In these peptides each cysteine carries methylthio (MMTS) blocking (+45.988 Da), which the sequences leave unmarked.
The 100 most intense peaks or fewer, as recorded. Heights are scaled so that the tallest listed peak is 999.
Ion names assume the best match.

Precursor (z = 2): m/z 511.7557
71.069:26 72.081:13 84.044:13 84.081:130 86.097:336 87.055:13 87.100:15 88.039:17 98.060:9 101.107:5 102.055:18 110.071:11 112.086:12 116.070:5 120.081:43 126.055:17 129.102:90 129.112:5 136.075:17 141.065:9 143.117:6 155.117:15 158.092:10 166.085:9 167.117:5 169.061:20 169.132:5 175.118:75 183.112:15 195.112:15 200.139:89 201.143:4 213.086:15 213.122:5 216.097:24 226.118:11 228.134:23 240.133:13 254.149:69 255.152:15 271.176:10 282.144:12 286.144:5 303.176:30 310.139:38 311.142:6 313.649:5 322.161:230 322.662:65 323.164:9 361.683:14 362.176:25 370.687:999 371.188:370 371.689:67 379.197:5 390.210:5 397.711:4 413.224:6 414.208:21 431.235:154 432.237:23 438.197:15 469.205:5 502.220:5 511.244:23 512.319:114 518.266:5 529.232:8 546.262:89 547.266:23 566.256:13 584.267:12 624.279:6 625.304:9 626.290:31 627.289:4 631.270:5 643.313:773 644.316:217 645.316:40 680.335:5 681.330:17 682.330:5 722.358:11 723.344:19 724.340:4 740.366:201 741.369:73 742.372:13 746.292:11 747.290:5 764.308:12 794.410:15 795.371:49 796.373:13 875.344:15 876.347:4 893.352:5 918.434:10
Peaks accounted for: 84.044 -> immonium Q-NH3, 86.097 -> immonium L/I, 87.055 -> a1, 87.100 -> immonium L/I 13C, 112.086 -> immonium R-NH3, 129.112 -> immonium R, 136.075 -> immonium Y, 158.092 -> y1-NH3, 175.118 -> y1, 200.139 -> a2, 201.143 -> a2 13C, 228.134 -> b2, 303.176 -> y2, 390.210 -> y3, 518.266 -> y4, 681.330 -> y5, 682.330 -> y5 13C, 795.371 -> y6, 796.373 -> y6 13C
Sequences that fit:
- NINYQSQR: 0.90
- NINYSQQR: 0.05
The peaks leave doubt about the order of one residue pair.
Molecular formula: C42H67N15O15 | Theoretical neutral mass: 1021.4941 Da | Precursor error: +2.7 ppm | Bonds covered: 6 of 7 | Protein: Casein kinase I homolog 3 (YCK3, P39962) | Taxon: Saccharomyces cerevisiae | Precursor neutral mass: 1021.497 Da

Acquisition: The biological source of the sample is Saccharomyces cerevisiae. Conditions of this sample: material: whole cell lysate, affinity pulldown eluate; medium: YPD; time: mid-exponential phase. The enzyme used for digestion was trypsin. MS instrument: Q Exactive.